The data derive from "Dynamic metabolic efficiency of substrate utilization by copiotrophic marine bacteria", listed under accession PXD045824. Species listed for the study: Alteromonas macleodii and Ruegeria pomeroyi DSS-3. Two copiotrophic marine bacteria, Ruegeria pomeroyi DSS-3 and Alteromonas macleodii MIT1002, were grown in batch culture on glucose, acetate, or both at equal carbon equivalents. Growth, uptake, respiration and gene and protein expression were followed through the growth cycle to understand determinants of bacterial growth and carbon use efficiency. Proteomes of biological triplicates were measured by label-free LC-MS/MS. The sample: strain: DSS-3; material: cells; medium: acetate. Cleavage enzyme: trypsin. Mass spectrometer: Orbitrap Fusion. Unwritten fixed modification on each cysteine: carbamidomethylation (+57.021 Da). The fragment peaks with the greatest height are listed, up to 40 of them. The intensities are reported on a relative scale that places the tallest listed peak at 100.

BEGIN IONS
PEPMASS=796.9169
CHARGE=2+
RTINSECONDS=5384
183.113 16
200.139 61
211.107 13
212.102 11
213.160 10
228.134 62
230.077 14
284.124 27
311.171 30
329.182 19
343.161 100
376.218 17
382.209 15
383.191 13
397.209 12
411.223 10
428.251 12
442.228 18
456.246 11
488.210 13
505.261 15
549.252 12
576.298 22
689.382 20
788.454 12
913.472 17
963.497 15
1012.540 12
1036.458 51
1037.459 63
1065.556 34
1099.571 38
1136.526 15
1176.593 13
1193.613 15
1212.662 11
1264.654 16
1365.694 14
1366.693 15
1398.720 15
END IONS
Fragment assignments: [(376.218, "y4"), (505.261, "y5 +E"), (576.298, "y6 +A"), (689.382, "y7 +L"), (788.454, "y8 +V"), (1065.556, "y11 +GGY"), (1193.613, "y12 +Q"), (1264.654, "y13 +A"), (1365.694, "y14 +T"), (228.134, "b2 +NL"), (329.182, "b3 +T"), (1176.593, "y12-NH3"), (211.107, "b2-NH3"), (311.171, "b3-H2O"), (382.209, "b4-H2O"), (383.191, "b4-NH3"), (200.139, "a2"), (213.160, "internal-VL"), (1366.693, "y14 iso1")]
Peptide call: NLTAQGGYVLAEATGK - high, 99%
Formula: C69H113N19O24; Precursor mass error: -0.8 ppm; Neutral mass: 1591.819 Da
Further peaks fit a co-eluting peptide: INDIVPNFEADTDK/2 at m/z 795.88, with b3 343.161, b4 456.246, y5 549.252, b8 913.472, y9 1036.458